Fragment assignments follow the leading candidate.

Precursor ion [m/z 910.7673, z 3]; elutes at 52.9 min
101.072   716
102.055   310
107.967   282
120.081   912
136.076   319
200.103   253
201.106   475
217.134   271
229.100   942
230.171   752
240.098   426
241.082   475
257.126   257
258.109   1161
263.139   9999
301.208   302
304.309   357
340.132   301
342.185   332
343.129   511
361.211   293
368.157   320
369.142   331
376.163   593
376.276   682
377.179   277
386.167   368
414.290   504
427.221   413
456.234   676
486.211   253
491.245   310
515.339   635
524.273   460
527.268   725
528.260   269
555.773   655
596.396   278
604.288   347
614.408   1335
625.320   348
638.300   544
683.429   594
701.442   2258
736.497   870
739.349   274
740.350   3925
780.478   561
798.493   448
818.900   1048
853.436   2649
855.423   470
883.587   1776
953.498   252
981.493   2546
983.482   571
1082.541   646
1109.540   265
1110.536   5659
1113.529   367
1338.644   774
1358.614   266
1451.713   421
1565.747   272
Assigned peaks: 263.14 y2+ | 1110.54 b7+ | 740.35 b4+ | 853.44 b5+ | 981.49 b6+ | 258.11 int. QE | 229.10 int. PM | 120.08 F immonium | 1338.64 b9+ | 230.17 cleaved tag | 527.27 int. PMLNA | 101.07 Q immonium | 1082.54 a7+ | 376.16 int. FGGN | 638.30 y6+ | 201.11 int. PM-CO | 524.27 b2+ | 240.10 int. QE-H2O | 1451.71 b10+ | 386.17 int. QEQ | 625.32 b3+ | 342.19 int. PML | 368.16 int. QEQ-H2O | 136.08 Y immonium | 102.06 E immonium | 361.21 b1+ | 377.18 y3+ | 1565.75 b11+ | 257.13 int. NAA | 200.10 int. AQ | 953.50 a6+
Peptide matches: {"[TMT6plex]-MYTDIQEPMLNAAQEQFGGNPF": "99%"}
Modified residues: a TMT 6/10/11-plex tag on the N-terminus | Molecular formula: C118[13C]4H181N28[15N]O38S2 | Monoisotopic mass: 2729.2668 Da | Intensity explained: 67% | Bonds covered: 13 of 21 | Termini: one end was not made by the enzyme | Order not fixed by the main ion series: P8-M9, A12-Q16, F17-G19, P21-F22

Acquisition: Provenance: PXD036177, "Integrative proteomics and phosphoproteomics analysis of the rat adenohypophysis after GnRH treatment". The material is from Rattus norvegicus. Experimental condition: material: adenohypophysis; multiplexed conditions: negative control and GnRH (gonadorelin) treated. The digest was prepared with trypsin. How were the spectra acquired? On Q Exactive HF, using HCD.